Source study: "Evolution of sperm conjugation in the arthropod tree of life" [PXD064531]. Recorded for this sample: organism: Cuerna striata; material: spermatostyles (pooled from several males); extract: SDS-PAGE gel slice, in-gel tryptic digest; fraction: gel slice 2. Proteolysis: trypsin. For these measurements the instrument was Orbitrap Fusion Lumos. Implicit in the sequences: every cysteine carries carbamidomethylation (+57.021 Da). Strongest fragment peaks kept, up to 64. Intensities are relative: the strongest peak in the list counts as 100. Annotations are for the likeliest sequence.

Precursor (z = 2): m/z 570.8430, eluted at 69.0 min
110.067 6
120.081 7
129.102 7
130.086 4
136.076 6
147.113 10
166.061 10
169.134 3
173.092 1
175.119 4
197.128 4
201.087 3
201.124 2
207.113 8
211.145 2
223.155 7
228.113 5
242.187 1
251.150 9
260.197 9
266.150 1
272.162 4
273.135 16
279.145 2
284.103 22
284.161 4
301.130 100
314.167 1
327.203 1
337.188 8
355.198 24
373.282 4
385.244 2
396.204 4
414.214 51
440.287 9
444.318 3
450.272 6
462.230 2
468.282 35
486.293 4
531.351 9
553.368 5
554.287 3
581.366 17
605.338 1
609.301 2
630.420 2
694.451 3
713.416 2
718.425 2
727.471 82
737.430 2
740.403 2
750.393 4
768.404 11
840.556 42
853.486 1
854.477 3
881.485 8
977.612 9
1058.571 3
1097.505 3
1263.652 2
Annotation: 147.113: y1 +K, 260.197: y2 +I, 373.282: y3 +I, 444.318: y4 +A, 531.351: y5 +S, 630.420: y6 +V, 727.471: y7 +P, 840.556: y8 +L, 977.612: y9 +H, 301.130: b2 +YH, 414.214: b3 +L, 768.404: b7, 881.485: b8 +I, 129.102: y1-H2O, 130.086: y1-NH3, 242.187: y2-H2O, 396.204: b3-H2O, 750.393: b7-H2O, 273.135: a2, 169.134: internal-PV-CO, 197.128: internal-PV, 211.145: internal-LP, 223.155: internal-HL-CO, 251.150: internal-HL, 266.150: internal-PVS-H2O, 272.162: internal-SAI, 284.161: internal-PVS, 355.198: internal-PVSA, 385.244: internal-SAII, 468.282: internal-PVSAI, 581.366: internal-PVSAII, 136.076: Y immonium
Best hit: YHLPVSAIIK
Reliability: 75%